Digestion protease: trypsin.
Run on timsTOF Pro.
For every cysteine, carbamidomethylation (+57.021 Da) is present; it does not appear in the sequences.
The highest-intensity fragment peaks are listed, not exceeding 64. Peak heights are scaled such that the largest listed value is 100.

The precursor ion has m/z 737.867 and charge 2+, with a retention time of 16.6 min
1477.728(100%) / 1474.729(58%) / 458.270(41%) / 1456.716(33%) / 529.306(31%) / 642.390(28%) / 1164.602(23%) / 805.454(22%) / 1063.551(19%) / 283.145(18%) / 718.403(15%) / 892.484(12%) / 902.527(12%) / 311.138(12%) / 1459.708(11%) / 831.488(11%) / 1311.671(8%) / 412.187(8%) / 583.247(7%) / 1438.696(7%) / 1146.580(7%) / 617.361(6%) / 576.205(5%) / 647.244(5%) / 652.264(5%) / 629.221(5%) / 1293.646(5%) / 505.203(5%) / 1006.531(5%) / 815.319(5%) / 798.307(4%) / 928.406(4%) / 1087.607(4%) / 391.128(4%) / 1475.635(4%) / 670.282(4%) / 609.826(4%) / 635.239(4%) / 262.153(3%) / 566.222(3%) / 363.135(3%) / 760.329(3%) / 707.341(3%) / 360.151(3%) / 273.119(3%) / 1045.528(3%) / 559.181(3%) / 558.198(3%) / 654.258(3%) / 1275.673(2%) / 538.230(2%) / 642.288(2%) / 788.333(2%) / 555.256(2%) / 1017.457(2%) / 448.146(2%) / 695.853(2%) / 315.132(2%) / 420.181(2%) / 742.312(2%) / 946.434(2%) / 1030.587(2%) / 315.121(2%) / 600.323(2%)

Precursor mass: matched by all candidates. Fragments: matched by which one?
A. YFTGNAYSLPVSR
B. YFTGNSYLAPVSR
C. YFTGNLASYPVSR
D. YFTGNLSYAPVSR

Select B (YFTGNSYLAPVSR). Series b and y, matched ions: 11 for A, 16 for B, 11 for C and 13 for D.

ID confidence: 99%
Labelled peaks:
precursor: 1474.729
y4: 458.270
y5: 529.306
y6: 642.390
y11: 1164.602
y7: 805.454
y10: 1063.551
a2: 283.145
y8: 892.484
b2: 311.138
y12: 1311.671
b3: 412.187
b5: 583.247
y11-H2O: 1146.580
b6-H2O: 652.264
y12-H2O: 1293.646
y9: 1006.531
b8-H2O: 928.406
b6: 670.282
y2: 262.153
b5-NH3: 566.222
internal TGNS: 360.151
internal TGN: 273.119
y10-H2O: 1045.528
a6: 642.288
a5: 555.256
b9: 1017.457
b8: 946.434